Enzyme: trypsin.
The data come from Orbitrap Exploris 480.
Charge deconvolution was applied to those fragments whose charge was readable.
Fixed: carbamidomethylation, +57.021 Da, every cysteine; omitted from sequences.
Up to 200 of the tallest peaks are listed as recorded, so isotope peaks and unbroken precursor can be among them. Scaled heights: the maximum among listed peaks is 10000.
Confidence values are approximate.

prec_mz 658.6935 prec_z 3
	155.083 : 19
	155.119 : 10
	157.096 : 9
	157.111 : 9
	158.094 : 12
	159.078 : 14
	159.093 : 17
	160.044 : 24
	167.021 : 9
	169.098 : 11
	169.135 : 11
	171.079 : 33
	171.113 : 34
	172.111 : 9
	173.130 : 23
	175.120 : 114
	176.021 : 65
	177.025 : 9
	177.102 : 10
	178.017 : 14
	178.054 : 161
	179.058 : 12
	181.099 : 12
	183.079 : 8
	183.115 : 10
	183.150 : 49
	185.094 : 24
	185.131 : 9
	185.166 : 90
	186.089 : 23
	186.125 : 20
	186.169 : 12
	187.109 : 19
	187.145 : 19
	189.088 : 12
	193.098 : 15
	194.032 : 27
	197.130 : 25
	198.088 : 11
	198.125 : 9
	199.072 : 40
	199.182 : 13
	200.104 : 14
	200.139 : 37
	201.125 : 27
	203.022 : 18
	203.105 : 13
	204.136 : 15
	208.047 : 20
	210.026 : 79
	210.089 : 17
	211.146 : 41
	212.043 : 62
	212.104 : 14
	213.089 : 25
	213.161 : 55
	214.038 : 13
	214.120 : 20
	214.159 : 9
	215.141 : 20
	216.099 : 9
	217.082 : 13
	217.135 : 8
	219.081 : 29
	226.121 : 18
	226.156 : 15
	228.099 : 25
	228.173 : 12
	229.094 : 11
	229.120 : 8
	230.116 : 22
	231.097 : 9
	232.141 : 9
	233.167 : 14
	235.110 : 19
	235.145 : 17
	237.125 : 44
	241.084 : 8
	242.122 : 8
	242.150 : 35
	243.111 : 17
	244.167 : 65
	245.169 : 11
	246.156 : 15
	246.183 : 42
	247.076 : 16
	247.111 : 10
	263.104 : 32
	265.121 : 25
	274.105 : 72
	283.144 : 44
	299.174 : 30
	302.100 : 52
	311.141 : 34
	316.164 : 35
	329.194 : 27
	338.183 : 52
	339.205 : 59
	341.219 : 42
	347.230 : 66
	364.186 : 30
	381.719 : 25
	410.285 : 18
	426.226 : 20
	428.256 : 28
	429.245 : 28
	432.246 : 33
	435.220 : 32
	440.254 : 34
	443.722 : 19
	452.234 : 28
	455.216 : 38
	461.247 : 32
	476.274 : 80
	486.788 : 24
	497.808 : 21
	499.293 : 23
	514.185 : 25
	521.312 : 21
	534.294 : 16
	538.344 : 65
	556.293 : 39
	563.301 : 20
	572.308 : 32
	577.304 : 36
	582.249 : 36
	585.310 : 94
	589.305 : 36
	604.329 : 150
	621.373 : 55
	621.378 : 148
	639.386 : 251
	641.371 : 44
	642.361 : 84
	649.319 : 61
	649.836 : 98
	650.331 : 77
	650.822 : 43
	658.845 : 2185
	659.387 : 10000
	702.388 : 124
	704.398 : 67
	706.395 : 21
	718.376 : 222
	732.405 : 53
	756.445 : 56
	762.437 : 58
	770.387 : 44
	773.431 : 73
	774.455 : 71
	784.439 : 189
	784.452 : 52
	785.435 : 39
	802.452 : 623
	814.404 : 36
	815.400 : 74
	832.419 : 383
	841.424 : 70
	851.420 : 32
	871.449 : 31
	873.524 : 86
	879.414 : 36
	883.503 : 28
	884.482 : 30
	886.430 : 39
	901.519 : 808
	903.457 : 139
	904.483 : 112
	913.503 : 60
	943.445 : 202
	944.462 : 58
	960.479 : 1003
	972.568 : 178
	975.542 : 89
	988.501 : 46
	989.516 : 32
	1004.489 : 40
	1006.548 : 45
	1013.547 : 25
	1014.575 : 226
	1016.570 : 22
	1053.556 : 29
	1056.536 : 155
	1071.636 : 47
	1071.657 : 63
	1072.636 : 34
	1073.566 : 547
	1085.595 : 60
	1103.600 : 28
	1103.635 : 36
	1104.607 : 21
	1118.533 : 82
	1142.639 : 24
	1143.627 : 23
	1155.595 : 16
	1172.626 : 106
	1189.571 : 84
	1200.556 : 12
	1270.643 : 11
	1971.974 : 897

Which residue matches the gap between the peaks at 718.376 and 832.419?
The gap comes to 114.043. The residue that fits is asparagine (N), residue mass 114.043.

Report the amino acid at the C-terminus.
Lysine, written K.

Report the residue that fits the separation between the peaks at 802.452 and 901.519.
The peaks are 99.067 apart, matching valine (V) with residue mass 99.068.

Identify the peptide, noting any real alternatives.
1. KAPIQTYVLGANNQETVK, 99%

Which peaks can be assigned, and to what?
158.094: int AN-CO
169.098: int AP
171.113: int LG
173.130: int TV-CO
183.115: b2-NH3
183.150: int PI-CO
185.166: int VL-CO
186.089: int AN
186.169: int VL-CO isotope
197.130: b4-NH3(2+)
200.139: b2
201.125: int TV
203.105: int ET-CO
211.146: int PI
212.104: int QT-H2O
213.089: int ET-H2O
213.161: int VL
228.173: y2-H2O
229.094: int NN
230.116: int QT
231.097: int ET
237.125: int TY-CO
242.150: int IQ
243.111: int NQ
246.183: y2
247.111: int TY-H2O
265.121: int TY
339.205: int PIQ
341.219: int VLGA
347.230: y3
364.186: int TYV
440.254: int PIQT
443.722: y8-NH3(2+)
452.234: y8(2+)
476.274: y4
499.293: b9-NH3(2+)
521.312: b5-NH3
604.329: y5
621.373: b6-H2O
639.386: b6
702.388: int PIQTYV
718.376: y6
774.455: a7
784.439: b7-H2O
785.435: b7-H2O isotope
802.452: b7
814.404: y7-H2O
815.400: y7-NH3
832.419: y7
873.524: a8
883.503: b8-H2O
884.482: b8-NH3
886.430: y8-NH3
901.519: b8
903.457: y8
943.445: y9-NH3
960.479: y9
1056.536: y10-NH3
1071.636: b10
1072.636: b10 isotope
1073.566: y10
1155.595: y11-NH3
1172.626: y11

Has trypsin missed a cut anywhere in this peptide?
Yes: after K1 (1 in all).

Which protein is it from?
CWF19-like protein 1 (CWF19L1, Q69YN2), residues 62 to 79.

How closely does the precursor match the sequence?
Calculated m/z 658.6933 implies an error of +0.2 ppm.